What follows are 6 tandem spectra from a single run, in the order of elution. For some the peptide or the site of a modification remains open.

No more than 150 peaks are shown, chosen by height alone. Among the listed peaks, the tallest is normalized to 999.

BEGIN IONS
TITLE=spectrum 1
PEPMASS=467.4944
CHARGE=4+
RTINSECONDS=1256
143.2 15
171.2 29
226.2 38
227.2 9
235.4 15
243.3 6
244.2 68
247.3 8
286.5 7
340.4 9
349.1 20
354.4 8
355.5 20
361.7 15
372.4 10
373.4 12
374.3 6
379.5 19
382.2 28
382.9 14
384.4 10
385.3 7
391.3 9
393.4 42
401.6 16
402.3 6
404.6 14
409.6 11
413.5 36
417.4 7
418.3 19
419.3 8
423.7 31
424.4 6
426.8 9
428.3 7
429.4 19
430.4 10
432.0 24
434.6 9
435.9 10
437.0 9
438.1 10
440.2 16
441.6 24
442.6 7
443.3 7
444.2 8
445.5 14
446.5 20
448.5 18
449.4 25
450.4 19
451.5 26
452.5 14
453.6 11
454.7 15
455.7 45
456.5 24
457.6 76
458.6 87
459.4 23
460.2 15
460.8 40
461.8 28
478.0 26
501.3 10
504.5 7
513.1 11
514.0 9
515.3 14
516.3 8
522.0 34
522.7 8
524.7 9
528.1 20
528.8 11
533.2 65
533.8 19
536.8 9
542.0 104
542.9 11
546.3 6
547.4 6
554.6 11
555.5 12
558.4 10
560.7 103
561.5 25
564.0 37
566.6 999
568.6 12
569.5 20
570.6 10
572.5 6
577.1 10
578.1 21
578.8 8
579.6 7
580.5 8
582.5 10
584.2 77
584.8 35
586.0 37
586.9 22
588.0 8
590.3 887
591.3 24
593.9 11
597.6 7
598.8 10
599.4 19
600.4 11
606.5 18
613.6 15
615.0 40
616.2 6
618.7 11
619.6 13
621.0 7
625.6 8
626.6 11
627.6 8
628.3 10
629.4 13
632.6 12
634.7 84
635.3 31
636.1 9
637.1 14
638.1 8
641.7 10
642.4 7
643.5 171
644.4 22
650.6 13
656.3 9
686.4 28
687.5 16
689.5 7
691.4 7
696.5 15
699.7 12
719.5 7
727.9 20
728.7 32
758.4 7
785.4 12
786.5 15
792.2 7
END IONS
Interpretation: VANKGEGEQE[+14.0157]ENVPKPK
Assignment confidence: speculative, 35%
Not ruled out: VANKGEGEQEENVPK[+14.0157]PK (speculative, 30%); VANKGEGEQEE[+14.0157]NVPKPK (speculative, 20%); something unlisted (speculative, 15%)
Localization is not certain.
Neutral mass: 1865.948 Da
Peak annotations (first sequence): 171.2 -> b2, 244.2 -> y2, 393.4 -> b8(2+), 478.0 -> y8(2+), 542.0 -> y9(2+), 560.7 -> y15-18(3+) or y15-17(3+), 566.6 -> y15(3+), 590.3 -> y16(3+), 634.7 -> y11(2+)

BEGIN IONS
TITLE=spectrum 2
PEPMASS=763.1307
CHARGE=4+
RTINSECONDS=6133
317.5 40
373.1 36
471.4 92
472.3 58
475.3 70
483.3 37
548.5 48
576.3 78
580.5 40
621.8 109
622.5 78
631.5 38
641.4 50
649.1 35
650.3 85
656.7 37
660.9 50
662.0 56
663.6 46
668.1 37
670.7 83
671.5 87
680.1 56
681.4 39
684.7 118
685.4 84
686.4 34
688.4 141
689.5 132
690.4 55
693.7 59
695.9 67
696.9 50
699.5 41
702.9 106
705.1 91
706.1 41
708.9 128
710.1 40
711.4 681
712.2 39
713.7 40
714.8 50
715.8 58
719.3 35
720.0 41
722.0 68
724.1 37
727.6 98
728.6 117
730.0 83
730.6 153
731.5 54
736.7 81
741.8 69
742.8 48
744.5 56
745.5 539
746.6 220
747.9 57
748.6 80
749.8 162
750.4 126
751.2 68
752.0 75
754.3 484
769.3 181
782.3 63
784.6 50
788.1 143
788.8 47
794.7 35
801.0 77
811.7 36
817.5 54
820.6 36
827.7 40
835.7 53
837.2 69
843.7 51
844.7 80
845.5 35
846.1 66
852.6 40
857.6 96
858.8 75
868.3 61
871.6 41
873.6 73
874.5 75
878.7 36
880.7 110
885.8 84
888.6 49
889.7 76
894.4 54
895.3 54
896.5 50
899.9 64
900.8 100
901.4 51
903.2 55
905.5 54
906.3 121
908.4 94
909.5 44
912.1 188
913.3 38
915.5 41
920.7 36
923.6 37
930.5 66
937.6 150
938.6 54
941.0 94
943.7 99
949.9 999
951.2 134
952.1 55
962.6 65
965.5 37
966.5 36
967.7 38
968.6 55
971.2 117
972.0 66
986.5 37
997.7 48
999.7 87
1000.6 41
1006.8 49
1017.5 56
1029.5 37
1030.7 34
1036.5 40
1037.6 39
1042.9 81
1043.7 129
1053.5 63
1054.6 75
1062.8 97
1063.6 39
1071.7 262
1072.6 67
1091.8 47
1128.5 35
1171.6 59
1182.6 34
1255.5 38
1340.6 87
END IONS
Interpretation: E[+14.0157]TIIAHLPERNEIC[+57.0215]SYGSGYGGNSLLGK
Assignment confidence: speculative, 30%
Not ruled out: ETIIAHLPE[+14.0157]RNEIC[+57.0215]SYGSGYGGNSLLGK (speculative, 25%); ETIIAHLPERNE[+14.0157]IC[+57.0215]SYGSGYGGNSLLGK (speculative, 20%); ETIIAHLPER[+14.0157]NEIC[+57.0215]SYGSGYGGNSLLGK (speculative, 10%); something unlisted (speculative, 15%)
Localization is not certain.
Neutral mass: 3048.494 Da
Peak annotations (first sequence): 471.4 -> b4, 671.5 -> y14-18(2+) or y7-17, 688.4 -> y7, 745.5 -> y8, 746.6 -> y8 iso1, 769.3 -> b20(3+), 880.7 -> b15-18(2+), 908.4 -> y9, 909.5 -> y9 iso1, 912.1 -> b25(3+), 949.9 -> b26(3+), 965.5 -> y10, 971.2 -> b16(2+), 999.7 -> b17(2+), 1042.9 -> b18(2+), 1071.7 -> b19(2+)

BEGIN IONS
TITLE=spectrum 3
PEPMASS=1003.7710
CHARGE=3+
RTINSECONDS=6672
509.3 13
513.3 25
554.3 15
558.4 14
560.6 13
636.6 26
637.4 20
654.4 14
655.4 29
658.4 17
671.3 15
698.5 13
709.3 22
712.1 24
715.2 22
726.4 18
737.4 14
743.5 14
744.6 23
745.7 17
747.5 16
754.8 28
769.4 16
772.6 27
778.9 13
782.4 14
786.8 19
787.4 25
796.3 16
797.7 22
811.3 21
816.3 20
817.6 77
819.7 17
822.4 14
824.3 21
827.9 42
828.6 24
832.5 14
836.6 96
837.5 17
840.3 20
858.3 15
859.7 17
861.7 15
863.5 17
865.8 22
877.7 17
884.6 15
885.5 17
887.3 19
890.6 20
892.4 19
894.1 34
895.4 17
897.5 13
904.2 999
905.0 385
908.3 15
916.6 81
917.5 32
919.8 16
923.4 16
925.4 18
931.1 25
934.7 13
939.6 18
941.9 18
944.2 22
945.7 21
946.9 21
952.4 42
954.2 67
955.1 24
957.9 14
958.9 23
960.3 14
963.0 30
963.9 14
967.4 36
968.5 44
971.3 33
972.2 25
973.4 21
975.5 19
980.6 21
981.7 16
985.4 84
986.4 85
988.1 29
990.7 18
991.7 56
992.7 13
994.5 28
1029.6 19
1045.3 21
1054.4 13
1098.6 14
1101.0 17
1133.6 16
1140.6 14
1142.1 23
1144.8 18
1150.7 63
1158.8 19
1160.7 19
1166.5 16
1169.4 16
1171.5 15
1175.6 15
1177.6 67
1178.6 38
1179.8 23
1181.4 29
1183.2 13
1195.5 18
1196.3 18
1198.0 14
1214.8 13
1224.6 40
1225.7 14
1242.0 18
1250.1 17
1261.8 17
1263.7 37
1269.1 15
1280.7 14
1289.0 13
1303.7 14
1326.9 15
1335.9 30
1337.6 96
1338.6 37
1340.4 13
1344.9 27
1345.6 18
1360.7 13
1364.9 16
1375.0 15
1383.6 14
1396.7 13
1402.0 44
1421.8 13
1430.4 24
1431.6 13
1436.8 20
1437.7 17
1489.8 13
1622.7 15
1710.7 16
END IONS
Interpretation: TC[+57.0215]DIKDPSQNINWVC[+57.0215]PQGGEGPAYNGM isolated at M+1
Assignment confidence: tentative, 60%
Not ruled out: TC[+57.0215]DIKDPSQN[+0.9840]INWVC[+57.0215]PQGGEGPAYNGM (speculative, 15%); TC[+57.0215]DIKDPSQNIN[+0.9840]WVC[+57.0215]PQGGEGPAYNGM (speculative, 5%); something unlisted (speculative, 20%)
Neutral mass: 3008.291 Da (M+1 peak)
Peak annotations (first sequence): 709.3 -> y7, 836.6 -> b14(2+), 916.6 -> b15(2+), 952.4 -> y10, 1150.7 -> b20(2+), 1177.6 -> y12, 1178.6 -> y12 iso1, 1337.6 -> y13, 1338.6 -> y13 iso1, 1344.9 -> b24(2+), 1430.4 -> b26(2+)

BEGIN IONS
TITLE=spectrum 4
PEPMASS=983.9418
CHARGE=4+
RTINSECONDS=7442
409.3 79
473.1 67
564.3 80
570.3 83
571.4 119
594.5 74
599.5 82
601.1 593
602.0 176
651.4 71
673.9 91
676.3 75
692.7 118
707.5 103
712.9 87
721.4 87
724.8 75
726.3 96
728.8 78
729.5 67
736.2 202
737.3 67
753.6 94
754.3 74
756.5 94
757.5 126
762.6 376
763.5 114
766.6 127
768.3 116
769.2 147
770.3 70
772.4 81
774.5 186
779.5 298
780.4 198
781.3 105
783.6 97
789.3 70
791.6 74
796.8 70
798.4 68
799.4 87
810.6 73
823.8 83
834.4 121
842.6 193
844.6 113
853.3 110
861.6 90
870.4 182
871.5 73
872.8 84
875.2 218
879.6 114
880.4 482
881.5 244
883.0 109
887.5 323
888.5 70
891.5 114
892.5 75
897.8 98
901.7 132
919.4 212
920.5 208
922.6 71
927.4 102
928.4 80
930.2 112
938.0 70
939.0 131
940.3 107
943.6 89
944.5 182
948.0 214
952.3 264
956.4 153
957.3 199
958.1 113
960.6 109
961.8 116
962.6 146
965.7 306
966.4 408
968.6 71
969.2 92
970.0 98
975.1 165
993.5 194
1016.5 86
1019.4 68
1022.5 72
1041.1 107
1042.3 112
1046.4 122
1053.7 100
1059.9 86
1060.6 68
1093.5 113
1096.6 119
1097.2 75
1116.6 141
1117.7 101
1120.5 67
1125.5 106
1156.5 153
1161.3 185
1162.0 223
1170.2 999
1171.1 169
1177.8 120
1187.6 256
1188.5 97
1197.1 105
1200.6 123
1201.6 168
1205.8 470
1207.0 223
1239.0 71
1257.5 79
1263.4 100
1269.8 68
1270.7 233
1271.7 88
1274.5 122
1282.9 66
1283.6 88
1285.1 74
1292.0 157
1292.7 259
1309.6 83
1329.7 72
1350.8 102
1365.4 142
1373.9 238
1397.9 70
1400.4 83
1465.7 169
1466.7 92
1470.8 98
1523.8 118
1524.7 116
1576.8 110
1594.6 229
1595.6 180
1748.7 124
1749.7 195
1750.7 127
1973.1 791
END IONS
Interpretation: QQLAEGFLGN[+0.9840]GAYDEPSNENNC[+57.0215]PGVNYLTSQC[+57.0215]SVAK
Assignment confidence: fair, 80%
Not ruled out: something unlisted (speculative, 20%)
Neutral mass: 3931.738 Da
Peak annotations: 564.3 -> y5, 570.3 -> b5, 762.6 -> y14(2+), 779.5 -> y7, 842.6 -> y15(2+), 870.4 -> b8-17, 871.5 -> b8-17 iso1, 880.4 -> y8, 881.5 -> y8 iso1, 887.5 -> b8, 888.5 -> b8 iso1, 927.4 -> b9-17, 938.0 -> b18-18(2+), 944.5 -> b9, 993.5 -> y9, 1116.6 -> b11 or b21-18(2+), 1125.5 -> b21(2+), 1156.5 -> y10, 1170.2 -> y21(2+), 1187.6 -> b12, 1188.5 -> b12 iso1, 1205.8 -> b22(2+), 1270.7 -> y11, 1271.7 -> y11 iso1, 1350.8 -> b13, 1373.9 -> y24(2+), 1465.7 -> b14, 1466.7 -> b14 iso1, 1470.8 -> b27(2+), 1523.8 -> y14, 1524.7 -> y14 iso1, 1576.8 -> b15-18, 1594.6 -> b15, 1595.6 -> b15 iso1

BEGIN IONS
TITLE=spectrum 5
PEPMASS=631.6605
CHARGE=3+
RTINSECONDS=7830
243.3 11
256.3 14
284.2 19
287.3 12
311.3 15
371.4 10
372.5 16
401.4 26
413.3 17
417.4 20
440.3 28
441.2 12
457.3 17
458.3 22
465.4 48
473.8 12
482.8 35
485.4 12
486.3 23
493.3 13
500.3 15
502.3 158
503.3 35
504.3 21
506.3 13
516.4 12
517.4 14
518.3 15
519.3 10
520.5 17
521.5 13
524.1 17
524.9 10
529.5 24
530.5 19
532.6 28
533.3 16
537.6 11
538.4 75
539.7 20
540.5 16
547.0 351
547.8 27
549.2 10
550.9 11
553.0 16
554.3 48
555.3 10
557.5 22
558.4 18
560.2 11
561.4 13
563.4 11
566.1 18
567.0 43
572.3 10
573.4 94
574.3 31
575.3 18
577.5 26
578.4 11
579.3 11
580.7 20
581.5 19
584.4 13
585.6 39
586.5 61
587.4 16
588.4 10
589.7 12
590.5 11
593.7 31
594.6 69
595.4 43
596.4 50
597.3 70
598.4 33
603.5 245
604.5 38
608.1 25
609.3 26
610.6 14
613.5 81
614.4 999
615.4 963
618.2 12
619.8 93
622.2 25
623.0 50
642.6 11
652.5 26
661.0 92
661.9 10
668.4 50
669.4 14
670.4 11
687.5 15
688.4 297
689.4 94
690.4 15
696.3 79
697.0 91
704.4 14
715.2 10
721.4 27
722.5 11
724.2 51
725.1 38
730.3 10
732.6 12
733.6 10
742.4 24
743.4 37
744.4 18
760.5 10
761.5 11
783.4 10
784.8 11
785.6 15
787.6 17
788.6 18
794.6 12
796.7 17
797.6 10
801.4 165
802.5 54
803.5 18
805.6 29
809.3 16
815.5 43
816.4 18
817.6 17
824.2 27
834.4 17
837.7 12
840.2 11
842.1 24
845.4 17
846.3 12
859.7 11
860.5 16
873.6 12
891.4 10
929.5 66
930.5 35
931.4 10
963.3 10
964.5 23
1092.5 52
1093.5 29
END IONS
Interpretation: [+57.0215]-IIESPAFNYLDAPVMR
Assignment confidence: tentative, 40%
Not ruled out: something unlisted (tentative, 60%)
Neutral mass: 1891.960 Da
Peak annotations: 482.8 -> y8(2+), 502.3 -> y4, 503.3 -> y4 iso1, 547.0 -> b9(2+), 573.4 -> y5, 574.3 -> y5 iso1, 597.3 -> b5, 598.4 -> b5 iso1, 603.5 -> b10(2+), 613.5 -> y10(2+), 661.0 -> b11(2+), 668.4 -> b6, 669.4 -> b6 iso1, 688.4 -> y6, 689.4 -> y6 iso1, 801.4 -> y7, 802.5 -> y7 iso1, 815.5 -> b7, 816.4 -> b7 iso1, 929.5 -> b8, 930.5 -> b8 iso1, 964.5 -> y8, 1092.5 -> b9, 1093.5 -> b9 iso1

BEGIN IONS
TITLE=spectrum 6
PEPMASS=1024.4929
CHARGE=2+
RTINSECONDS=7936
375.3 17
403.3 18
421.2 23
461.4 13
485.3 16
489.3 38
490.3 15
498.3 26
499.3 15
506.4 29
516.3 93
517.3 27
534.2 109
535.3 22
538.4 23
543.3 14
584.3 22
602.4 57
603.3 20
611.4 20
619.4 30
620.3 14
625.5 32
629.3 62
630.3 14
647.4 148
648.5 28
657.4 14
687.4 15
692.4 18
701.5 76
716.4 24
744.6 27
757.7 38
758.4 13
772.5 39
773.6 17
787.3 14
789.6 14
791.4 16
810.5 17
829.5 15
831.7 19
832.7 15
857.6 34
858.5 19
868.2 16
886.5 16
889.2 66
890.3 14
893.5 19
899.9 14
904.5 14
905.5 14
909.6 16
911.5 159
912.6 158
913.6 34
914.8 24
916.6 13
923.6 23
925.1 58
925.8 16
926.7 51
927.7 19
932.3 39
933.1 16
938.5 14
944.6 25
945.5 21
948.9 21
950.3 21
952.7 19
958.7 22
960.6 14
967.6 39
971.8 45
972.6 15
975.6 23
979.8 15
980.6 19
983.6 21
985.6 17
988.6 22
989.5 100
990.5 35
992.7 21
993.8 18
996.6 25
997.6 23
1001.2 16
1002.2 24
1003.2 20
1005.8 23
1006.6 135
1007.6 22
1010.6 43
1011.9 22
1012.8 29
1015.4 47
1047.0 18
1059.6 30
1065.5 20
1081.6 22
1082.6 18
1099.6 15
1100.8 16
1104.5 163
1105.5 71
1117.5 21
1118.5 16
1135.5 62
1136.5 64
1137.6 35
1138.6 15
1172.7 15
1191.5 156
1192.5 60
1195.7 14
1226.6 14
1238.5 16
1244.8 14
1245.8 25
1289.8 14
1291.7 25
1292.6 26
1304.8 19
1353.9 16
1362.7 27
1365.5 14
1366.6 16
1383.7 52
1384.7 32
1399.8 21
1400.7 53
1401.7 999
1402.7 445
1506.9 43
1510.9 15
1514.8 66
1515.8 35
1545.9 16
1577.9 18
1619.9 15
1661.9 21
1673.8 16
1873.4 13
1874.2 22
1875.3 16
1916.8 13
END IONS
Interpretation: ISGEFLPLSN[+0.9840]GC[+57.0215]FSYTVR
Assignment confidence: firm, 99%
Mods: deamidation on N10 and carbamidomethylation on C12
Molecular formula: C92H138N22O29S
Calculated mass: 2046.9721 Da
Share of listed intensity explained: 51%
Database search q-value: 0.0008
Neutral mass: 2046.971 Da
Peak annotations: 516.3 -> b5-18, 517.3 -> b5-18 iso1, 534.2 -> b5, 535.3 -> b5 iso1, 538.4 -> y4, 619.4 -> a6, 625.5 -> y5, 629.3 -> b6-18, 630.3 -> b6-18 iso1, 647.4 -> b6, 648.5 -> b6 iso1, 701.5 -> y12(2+), 716.4 -> a7, 744.6 -> b7, 772.5 -> y6, 773.6 -> y6 iso1, 857.6 -> b8, 858.5 -> b8 iso1, 932.3 -> y7, 944.6 -> b9, 989.5 -> y8, 990.5 -> y8 iso1, 1059.6 -> b10, 1104.5 -> y9, 1105.5 -> y9 iso1, 1191.5 -> y10, 1192.5 -> y10 iso1, 1383.7 -> y12-18, 1401.7 -> y12, 1402.7 -> y12 iso1, 1514.8 -> y13, 1515.8 -> y13 iso1, 1661.9 -> y14

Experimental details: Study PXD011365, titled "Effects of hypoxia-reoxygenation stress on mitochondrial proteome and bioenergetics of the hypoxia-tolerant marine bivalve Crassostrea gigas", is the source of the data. Species sampled: Magallana gigas. Sample conditions: material: gill mitochondria; extract: phosphoprotein-enriched mitochondrial proteins. The sample was digested using trypsin. For these spectra the fragmentation method was CID. Fragments were measured at unit resolution, so match them within 0.5 m/z.